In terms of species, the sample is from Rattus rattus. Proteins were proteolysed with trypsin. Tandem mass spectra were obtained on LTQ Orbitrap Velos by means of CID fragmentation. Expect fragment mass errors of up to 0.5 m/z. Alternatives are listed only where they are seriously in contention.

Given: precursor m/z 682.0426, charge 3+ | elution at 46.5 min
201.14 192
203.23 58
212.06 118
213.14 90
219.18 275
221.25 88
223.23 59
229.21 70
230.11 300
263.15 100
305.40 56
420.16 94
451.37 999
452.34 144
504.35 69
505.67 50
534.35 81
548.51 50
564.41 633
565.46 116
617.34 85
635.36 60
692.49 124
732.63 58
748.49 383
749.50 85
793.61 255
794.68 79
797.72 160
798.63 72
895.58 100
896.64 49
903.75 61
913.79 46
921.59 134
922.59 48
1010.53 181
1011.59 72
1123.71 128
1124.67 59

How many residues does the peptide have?
Residue count: 12.

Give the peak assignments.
{"y1+ +K(+304.21)": 451.37, "y2+ +L": 564.41, "y3+ +Q": 692.49, "y4+ +T": 793.61, "y5+ +Q": 921.59, "b1+ +(+304.21)-D": 420.16, "b2+ +N": 534.35, "b3+ +T": 635.36, "b4+ +I": 748.49, "b5+ +M(+15.99)": 895.58, "b6+ +D": 1010.53, "b6++": 505.67, "b7+ +L": 1123.71, "b11++": 797.72, "y5-H2O+": 903.75, "b3-H2O+ or b8-H2O++": 617.34, "y1+ M+1": 452.34, "y2+ M+1": 565.46, "b4+ M+1": 749.50, "y4+ M+1": 794.68, "b5+ M+1": 896.64, "y5+ M+1": 922.59, "b6+ M+1": 1011.59, "b7+ M+1": 1124.67}

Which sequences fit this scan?
1. (+304.21)-DNTIM(+15.99)DLQTQLK(+304.21) [99%]

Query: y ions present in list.
y1, y2, y3, y4 and y5.

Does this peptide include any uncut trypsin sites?
None were missed.

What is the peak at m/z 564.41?
At m/z 564.41 the ion is y2+, which denotes the last 2 residues (LK), charge 1+.

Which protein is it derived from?
ELKS/Rab6-interacting/CAST family member 1 (Erc1, Q811U3, Rattus norvegicus), residues 148 to 159.